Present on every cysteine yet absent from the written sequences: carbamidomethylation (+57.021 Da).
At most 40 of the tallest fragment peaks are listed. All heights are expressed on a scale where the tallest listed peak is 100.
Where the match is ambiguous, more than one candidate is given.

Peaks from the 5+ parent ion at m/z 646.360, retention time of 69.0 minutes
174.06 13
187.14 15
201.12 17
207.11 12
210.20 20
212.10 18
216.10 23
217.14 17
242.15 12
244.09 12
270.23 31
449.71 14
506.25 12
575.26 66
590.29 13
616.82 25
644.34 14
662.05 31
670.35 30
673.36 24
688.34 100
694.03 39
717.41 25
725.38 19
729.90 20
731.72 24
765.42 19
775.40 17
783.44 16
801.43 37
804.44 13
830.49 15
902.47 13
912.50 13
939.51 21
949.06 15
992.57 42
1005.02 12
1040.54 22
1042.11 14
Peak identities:
| m/z | ion |
|---|---|
| 201.12 | y2-17 |
| 216.10 | internal TN |
| 242.15 | internal QL |
| 244.09 | internal NE |
| 575.26 | b5 |
| 662.05 | y19^3 |
| 688.34 | b6 |
| 717.41 | y7 |
| 801.43 | b7 |
| 830.49 | y8 |
| 902.47 | b8 |
| 949.06 | y18^2 |
| 992.57 | y19^2 |
| 1042.11 | y20^2 |
Interpretation: ARMTDIITNEVSGADLKQLVNKLALDSIAK (fairly confident)
PTMs: none | Elemental formula: C139H243N39O46S | Organism: Drosophila melanogaster

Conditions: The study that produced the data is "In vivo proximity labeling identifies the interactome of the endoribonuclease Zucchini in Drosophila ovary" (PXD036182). Derived from Drosophila melanogaster. The sample was digested using trypsin. Fragment spectra were generated by HCD and measured on Orbitrap Eclipse.